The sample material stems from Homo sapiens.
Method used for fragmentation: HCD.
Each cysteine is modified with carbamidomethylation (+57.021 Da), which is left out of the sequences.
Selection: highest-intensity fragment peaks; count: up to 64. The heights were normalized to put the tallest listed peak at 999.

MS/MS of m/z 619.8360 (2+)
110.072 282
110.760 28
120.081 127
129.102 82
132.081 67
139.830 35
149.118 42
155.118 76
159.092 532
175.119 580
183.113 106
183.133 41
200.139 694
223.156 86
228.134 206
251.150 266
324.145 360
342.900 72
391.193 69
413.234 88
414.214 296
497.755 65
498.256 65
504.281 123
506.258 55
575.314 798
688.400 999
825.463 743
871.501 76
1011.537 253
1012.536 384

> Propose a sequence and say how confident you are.
NLWHLAITDR (confidence 0.99)

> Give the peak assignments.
[(110.072, "imm(H)"), (159.092, "imm(W)"), (175.119, "y1"), (200.139, "a2"), (223.156, "int. HL-CO"), (228.134, "b2"), (251.150, "int. HL"), (324.145, "int. WH"), (391.193, "y3"), (413.234, "y7++"), (414.214, "b3"), (497.755, "y8-NH3++"), (498.256, "y8-NH3++ 13C"), (504.281, "y4"), (575.314, "y5"), (688.400, "y6"), (825.463, "y7"), (1011.537, "y8")]

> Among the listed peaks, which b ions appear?
b2 and b3.

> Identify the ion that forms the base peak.
It is y6 at m/z 688.400: the last 6 residues (LAITDR), charge 1+.